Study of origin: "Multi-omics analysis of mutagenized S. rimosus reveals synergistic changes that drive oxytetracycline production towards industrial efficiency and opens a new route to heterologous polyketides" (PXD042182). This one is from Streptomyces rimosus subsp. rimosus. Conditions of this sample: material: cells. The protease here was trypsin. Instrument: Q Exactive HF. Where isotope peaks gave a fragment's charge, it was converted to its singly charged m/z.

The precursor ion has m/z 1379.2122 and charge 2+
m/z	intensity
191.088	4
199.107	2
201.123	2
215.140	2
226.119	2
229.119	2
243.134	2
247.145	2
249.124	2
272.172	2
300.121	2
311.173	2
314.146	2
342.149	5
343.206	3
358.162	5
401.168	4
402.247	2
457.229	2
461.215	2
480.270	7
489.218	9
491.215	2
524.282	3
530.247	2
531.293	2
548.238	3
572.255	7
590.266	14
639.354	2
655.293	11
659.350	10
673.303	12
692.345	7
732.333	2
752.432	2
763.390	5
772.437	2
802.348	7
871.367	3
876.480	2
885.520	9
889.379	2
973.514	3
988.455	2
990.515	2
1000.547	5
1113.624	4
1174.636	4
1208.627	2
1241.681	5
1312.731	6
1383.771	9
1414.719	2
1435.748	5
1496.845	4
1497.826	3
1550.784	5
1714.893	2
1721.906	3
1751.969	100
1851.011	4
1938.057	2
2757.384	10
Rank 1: C[Pyro-carbamidomethyl]VVFTTESVPSALAAQIDLLGAEQVR
Posterior probability: 70%
Competing matches: another sequence or form (prob. 30%)
Observed mass: 2756.410 Da
Identified fragments:
402.247: y3
531.293: y4
659.350: y6
772.437: y7
885.520: y8
1000.547: y9
1113.624: y10
1241.681: y11
1312.731: y12
1383.771: y13
1496.845: y14
1751.969: y17
876.480: y17++
1851.011: y18
1938.057: y19
1208.627: y23++
342.149: b3
489.218: b4
590.266: b5
572.255: b5-H2O
673.303: b6-H2O
802.348: b7-H2O
889.379: b8-H2O
988.455: b9-H2O
201.123: int(ID-CO)
229.119: int(ID)
247.145: int(VF)
249.124: int(FT)